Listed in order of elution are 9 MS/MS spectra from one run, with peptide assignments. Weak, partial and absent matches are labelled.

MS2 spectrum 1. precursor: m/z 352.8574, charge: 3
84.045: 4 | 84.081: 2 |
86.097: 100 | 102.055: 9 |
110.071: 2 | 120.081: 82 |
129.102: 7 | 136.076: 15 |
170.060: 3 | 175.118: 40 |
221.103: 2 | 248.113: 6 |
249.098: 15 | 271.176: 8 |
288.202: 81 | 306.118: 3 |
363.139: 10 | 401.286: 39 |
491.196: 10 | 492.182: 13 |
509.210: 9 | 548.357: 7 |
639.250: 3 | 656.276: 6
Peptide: QHGGEFILR (99%)
Fragment assignments:
84.045: 4 "E-H2O immonium" | 84.081: 2 "unknown" |
86.097: 100 "L/I immonium" | 102.055: 9 "E immonium" |
110.071: 2 "H immonium" | 120.081: 82 "F immonium" |
129.102: 7 "unknown" | 136.076: 15 "unknown" |
170.060: 3 "unknown" | 175.118: 40 "y1" |
221.103: 2 "unknown" | 248.113: 6 "b2-H2O" |
249.098: 15 "b2-NH3" | 271.176: 8 "y2-NH3" |
288.202: 81 "y2" | 306.118: 3 "b3-NH3" |
363.139: 10 "b4-NH3" | 401.286: 39 "y3" |
491.196: 10 "b5-H2O" | 492.182: 13 "b5-NH3" |
509.210: 9 "b5" | 548.357: 7 "y4" |
639.250: 3 "b6-NH3" | 656.276: 6 "b6"

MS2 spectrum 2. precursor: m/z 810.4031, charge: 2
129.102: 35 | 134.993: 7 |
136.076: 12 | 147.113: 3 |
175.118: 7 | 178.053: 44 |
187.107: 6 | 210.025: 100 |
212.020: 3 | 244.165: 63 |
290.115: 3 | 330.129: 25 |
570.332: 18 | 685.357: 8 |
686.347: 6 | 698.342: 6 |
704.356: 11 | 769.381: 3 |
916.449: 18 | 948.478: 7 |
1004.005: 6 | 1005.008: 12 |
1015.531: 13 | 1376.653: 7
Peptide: DVDFKVFAGPANDPK (99%)
Fragment assignments:
129.102: 35 "y1-H2O" | 134.993: 7 "unknown" |
136.076: 12 "unknown" | 147.113: 3 "y1" |
175.118: 7 "unknown" | 178.053: 44 "unknown" |
187.107: 6 "a2" | 210.025: 100 "unknown" |
212.020: 3 "unknown" | 244.165: 63 "y2" |
290.115: 3 "unknown" | 330.129: 25 "b3" |
570.332: 18 "unknown" | 685.357: 8 "unknown" |
686.347: 6 "b6-H2O" | 698.342: 6 "y7" |
704.356: 11 "b6" | 769.381: 3 "y8" |
916.449: 18 "y9" | 948.478: 7 "unknown" |
1004.005: 6 "unknown" | 1005.008: 12 "unknown" |
1015.531: 13 "y10" | 1376.653: 7 "b13"

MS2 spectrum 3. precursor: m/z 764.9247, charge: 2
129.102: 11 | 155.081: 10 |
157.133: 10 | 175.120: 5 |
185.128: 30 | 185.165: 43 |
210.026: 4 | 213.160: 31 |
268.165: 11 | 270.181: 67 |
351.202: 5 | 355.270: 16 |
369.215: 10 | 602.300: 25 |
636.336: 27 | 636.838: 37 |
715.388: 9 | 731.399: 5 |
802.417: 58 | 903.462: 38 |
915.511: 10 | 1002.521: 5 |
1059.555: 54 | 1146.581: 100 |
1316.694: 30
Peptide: VLGLSGSLSINANQR (99%)
Fragment assignments:
129.102: 11 "unknown" | 155.081: 10 "unknown" |
157.133: 10 "unknown" | 175.120: 5 "y1" |
185.128: 30 "unknown" | 185.165: 43 "a2" |
210.026: 4 "unknown" | 213.160: 31 "b2" |
268.165: 11 "unknown" | 270.181: 67 "b3" |
351.202: 5 "unknown" | 355.270: 16 "unknown" |
369.215: 10 "unknown" | 602.300: 25 "y5" |
636.336: 27 "unknown" | 636.838: 37 "unknown" |
715.388: 9 "y6" | 731.399: 5 "unknown" |
802.417: 58 "y7" | 903.462: 38 "unknown" |
915.511: 10 "unknown" | 1002.521: 5 "unknown" |
1059.555: 54 "y10" | 1146.581: 100 "y11" |
1316.694: 30 "y13"

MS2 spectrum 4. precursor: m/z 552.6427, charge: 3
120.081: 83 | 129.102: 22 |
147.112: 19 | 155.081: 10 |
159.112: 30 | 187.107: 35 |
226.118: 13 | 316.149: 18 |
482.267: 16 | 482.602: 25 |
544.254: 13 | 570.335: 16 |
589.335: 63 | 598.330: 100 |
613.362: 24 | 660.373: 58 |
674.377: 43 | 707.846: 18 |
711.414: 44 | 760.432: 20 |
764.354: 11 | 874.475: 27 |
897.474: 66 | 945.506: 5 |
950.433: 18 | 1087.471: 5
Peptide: VREGGVLADVAPTMLK (90%)
Fragment assignments:
120.081: 83 "b2-NH3++" | 129.102: 22 "y1-H2O" |
147.112: 19 "y1" | 155.081: 10 "unknown" |
159.112: 30 "unknown" | 187.107: 35 "unknown" |
226.118: 13 "unknown" | 316.149: 18 "unknown" |
482.267: 16 "unknown" | 482.602: 25 "unknown" |
544.254: 13 "unknown" | 570.335: 16 "a6" |
589.335: 63 "y5" | 598.330: 100 "b6" |
613.362: 24 "unknown" | 660.373: 58 "y6" |
674.377: 43 "unknown" | 707.846: 18 "unknown" |
711.414: 44 "b7" | 760.432: 20 "unknown" |
764.354: 11 "unknown" | 874.475: 27 "y8" |
897.474: 66 "b9" | 945.506: 5 "y9" |
950.433: 18 "unknown" | 1087.471: 5 "unknown"

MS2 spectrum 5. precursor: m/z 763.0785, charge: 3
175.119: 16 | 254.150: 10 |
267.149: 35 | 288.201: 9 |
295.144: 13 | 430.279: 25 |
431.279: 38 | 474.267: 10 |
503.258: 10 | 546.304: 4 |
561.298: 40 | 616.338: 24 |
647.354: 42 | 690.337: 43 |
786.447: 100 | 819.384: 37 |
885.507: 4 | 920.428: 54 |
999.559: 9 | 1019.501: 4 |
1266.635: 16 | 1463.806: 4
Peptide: FFNSVTKPGAPAANVGLLEQAR (90%)
Fragment assignments:
175.119: 16 "y1" | 254.150: 10 "unknown" |
267.149: 35 "a2" | 288.201: 9 "unknown" |
295.144: 13 "b2" | 430.279: 25 "unknown" |
431.279: 38 "unknown" | 474.267: 10 "unknown" |
503.258: 10 "y4" | 546.304: 4 "unknown" |
561.298: 40 "unknown" | 616.338: 24 "y5" |
647.354: 42 "unknown" | 690.337: 43 "unknown" |
786.447: 100 "y7" | 819.384: 37 "unknown" |
885.507: 4 "y8" | 920.428: 54 "unknown" |
999.559: 9 "y9" | 1019.501: 4 "unknown" |
1266.635: 16 "unknown" | 1463.806: 4 "y15"
Further peaks fit a co-eluting peptide: GTLELNVHSSVEVTEESGELR (3+, m/z 762.38): y2 288.201, y4 474.267, y5 561.298, y6 690.337, y7 819.384, y8 920.428, y9 1019.501, b12 1266.635

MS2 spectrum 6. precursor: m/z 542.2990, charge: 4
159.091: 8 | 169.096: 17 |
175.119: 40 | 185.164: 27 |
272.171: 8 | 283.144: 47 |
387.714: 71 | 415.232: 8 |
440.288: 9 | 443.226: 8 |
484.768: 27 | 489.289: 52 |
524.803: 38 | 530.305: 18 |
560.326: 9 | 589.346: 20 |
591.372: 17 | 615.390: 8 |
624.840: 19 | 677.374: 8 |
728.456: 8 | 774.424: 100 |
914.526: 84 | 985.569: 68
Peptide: RILAHPAFAAAELDTGFIPR (65%) / RIIAHPAFAAAELDTGFIPR (20%)
The I/L forms fit the peaks equally well.
Fragment assignments (top candidate):
159.091: 8 "unknown" | 169.096: 17 "unknown" |
175.119: 40 "y1" | 185.164: 27 "unknown" |
272.171: 8 "y2" | 283.144: 47 "unknown" |
387.714: 71 "unknown" | 415.232: 8 "GFIP internal" |
440.288: 9 "unknown" | 443.226: 8 "unknown" |
484.768: 27 "unknown" | 489.289: 52 "b9++" |
524.803: 38 "b10++" | 530.305: 18 "unknown" |
560.326: 9 "b11++" | 589.346: 20 "y5" |
591.372: 17 "b5" | 615.390: 8 "unknown" |
624.840: 19 "b12++" | 677.374: 8 "unknown" |
728.456: 8 "unknown" | 774.424: 100 "unknown" |
914.526: 84 "unknown" | 985.569: 68 "unknown"

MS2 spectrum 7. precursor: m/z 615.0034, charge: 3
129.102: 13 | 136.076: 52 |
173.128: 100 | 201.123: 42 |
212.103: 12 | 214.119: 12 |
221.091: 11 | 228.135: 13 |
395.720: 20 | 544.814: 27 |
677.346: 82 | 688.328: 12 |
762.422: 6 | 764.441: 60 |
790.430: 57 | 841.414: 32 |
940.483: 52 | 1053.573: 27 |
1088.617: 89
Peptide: YGVGHLVDVLLGKDTEK (90%)
Fragment assignments:
129.102: 13 "y1-H2O" | 136.076: 52 "Y immonium" |
173.128: 100 "unknown" | 201.123: 42 "unknown" |
212.103: 12 "unknown" | 214.119: 12 "GVG internal" |
221.091: 11 "b2" | 228.135: 13 "unknown" |
395.720: 20 "y7++" | 544.814: 27 "unknown" |
677.346: 82 "y6" | 688.328: 12 "unknown" |
762.422: 6 "y14++" | 764.441: 60 "unknown" |
790.430: 57 "y7" | 841.414: 32 "b8" |
940.483: 52 "b9" | 1053.573: 27 "b10" |
1088.617: 89 "unknown"

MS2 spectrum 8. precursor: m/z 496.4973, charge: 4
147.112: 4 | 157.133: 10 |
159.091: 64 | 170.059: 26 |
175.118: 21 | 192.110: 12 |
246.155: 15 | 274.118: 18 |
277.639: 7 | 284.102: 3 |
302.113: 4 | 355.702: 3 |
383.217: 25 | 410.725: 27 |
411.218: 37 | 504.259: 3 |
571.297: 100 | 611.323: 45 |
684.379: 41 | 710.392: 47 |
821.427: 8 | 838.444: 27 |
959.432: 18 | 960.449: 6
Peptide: WRLDLC[Carbamidomethyl]DWQVDLHAR (99%)
Fragment assignments:
147.112: 4 "unknown" | 157.133: 10 "unknown" |
159.091: 64 "W immonium" | 170.059: 26 "unknown" |
175.118: 21 "y1" | 192.110: 12 "y3++" |
246.155: 15 "y2" | 274.118: 18 "LC[Carbamidomethyl] internal" |
277.639: 7 "b4-NH3++" | 284.102: 3 "unknown" |
302.113: 4 "DW internal" | 355.702: 3 "y6++" |
383.217: 25 "y3" | 410.725: 27 "y7-H2O++" |
411.218: 37 "y7-NH3++" | 504.259: 3 "y8-NH3++" |
571.297: 100 "b4" | 611.323: 45 "y5" |
684.379: 41 "b5" | 710.392: 47 "y6" |
821.427: 8 "y7-NH3" | 838.444: 27 "y7" |
959.432: 18 "b7" | 960.449: 6 "unknown"

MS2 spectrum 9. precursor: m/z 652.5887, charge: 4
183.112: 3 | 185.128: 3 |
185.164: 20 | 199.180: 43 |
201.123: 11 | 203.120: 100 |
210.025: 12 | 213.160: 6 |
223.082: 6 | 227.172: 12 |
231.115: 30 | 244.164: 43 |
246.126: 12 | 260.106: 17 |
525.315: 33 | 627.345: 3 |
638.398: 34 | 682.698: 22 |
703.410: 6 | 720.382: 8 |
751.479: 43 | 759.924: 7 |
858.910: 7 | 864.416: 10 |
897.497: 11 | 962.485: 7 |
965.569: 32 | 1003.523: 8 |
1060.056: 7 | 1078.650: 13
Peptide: VMVC[Carbamidomethyl]LSGGKDSYTMLDVLLHLQK (90%)
Fragment assignments:
183.112: 3 "LS-H2O internal" | 185.128: 3 "unknown" |
185.164: 20 "VL-CO internal" | 199.180: 43 "LL-CO internal" |
201.123: 11 "LS internal" | 203.120: 100 "a2" |
210.025: 12 "unknown" | 213.160: 6 "VL internal" |
223.082: 6 "unknown" | 227.172: 12 "LL internal" |
231.115: 30 "b2" | 244.164: 43 "unknown" |
246.126: 12 "unknown" | 260.106: 17 "VC[Carbamidomethyl] internal" |
525.315: 33 "y4" | 627.345: 3 "unknown" |
638.398: 34 "y5" | 682.698: 22 "unknown" |
703.410: 6 "unknown" | 720.382: 8 "unknown" |
751.479: 43 "y6" | 759.924: 7 "unknown" |
858.910: 7 "unknown" | 864.416: 10 "unknown" |
897.497: 11 "unknown" | 962.485: 7 "unknown" |
965.569: 32 "y8" | 1003.523: 8 "unknown" |
1060.056: 7 "unknown" | 1078.650: 13 "y9"

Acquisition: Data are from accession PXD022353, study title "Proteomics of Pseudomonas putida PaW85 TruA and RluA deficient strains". Material from Pseudomonas putida KT2440 was analysed. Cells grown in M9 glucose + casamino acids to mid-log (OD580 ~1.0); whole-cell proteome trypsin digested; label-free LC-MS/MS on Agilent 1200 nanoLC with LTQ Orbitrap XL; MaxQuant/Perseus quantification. Recorded for this sample: strain: PaW85 (KT2440 isogenic); material: whole cells; genotype: wild type; medium: M9 glucose + casamino acids; time: mid-log phase. The digest was prepared with trypsin. Recorded on LTQ Orbitrap XL.